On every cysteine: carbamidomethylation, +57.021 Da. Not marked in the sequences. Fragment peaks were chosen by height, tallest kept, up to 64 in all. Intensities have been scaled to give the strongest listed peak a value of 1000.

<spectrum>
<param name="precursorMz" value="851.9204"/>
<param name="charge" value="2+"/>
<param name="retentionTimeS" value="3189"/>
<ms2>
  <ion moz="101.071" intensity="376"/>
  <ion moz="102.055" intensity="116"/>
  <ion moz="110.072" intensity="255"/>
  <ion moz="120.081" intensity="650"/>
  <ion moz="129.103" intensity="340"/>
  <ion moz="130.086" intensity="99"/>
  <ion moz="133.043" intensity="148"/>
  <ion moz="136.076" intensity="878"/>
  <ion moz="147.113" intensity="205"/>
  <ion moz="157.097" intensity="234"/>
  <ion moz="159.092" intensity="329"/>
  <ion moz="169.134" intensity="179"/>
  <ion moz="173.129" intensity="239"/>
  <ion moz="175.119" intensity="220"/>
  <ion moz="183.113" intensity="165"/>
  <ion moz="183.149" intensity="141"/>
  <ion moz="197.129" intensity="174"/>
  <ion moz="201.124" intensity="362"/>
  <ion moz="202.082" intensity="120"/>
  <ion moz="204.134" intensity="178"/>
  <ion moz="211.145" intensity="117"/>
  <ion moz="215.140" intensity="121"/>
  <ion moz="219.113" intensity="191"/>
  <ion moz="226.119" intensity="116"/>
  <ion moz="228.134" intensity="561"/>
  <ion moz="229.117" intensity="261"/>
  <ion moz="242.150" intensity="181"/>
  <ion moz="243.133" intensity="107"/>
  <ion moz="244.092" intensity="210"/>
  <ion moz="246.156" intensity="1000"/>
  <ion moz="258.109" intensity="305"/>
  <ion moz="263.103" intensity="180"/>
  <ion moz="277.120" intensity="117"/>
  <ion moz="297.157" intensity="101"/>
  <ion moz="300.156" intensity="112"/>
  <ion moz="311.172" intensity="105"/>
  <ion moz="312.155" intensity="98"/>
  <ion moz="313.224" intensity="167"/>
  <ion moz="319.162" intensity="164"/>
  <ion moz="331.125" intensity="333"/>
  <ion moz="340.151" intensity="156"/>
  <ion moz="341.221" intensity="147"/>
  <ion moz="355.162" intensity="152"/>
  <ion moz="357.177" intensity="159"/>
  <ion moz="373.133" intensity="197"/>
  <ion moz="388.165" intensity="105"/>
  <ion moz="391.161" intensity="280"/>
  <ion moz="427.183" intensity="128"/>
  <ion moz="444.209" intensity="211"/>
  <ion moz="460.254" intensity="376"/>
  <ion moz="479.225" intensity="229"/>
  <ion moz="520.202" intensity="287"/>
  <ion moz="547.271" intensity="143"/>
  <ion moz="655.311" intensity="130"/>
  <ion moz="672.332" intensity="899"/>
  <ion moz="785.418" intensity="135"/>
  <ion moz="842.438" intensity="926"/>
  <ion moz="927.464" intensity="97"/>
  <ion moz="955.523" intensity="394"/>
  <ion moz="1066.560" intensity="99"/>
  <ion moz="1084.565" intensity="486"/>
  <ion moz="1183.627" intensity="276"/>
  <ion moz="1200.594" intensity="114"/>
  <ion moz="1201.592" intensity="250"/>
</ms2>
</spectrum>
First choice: FDQEVEIGIPDVDAR
Estimated confidence: 99%
Next best: nothing close
Theoretical neutral mass: 1701.8210 Da
Precursor mass error: +3.1 ppm
Bond coverage: 11 of 14
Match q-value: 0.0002
Protein's organism: Saccharomyces cerevisiae
Peak assignments:
246.16  y(2)
842.44  y(8)
672.33  y(6)
120.08  immonium F
1084.57  y(10)
955.52  y(9)
101.07  immonium Q
460.25  y(4)
520.20  b(4)
391.16  b(3)
1183.63  y(11)
175.12  y(1)
373.13  internal DQE
263.10  b(2)
357.18  internal QEV
785.42  y(7)
655.31  y(6)-NH3
427.18  internal PDVD
102.06  immonium E
300.16  internal EIG
1066.56  y(10)-H2O
312.16  internal PDV

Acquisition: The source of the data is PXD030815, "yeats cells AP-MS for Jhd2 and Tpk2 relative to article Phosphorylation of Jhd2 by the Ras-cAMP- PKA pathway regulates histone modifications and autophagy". The sample was obtained from Saccharomyces cerevisiae. Conditions of this sample: material: affinity-purified protein complexes from cell lysate; medium: YPD rich medium; time: grown to OD600 1.0; extract: anti-FLAG or IgG bead affinity purification, on-bead trypsin digest. Enzymatic digestion was performed using trypsin. Fragment spectra were generated by HCD and measured on Q Exactive HF.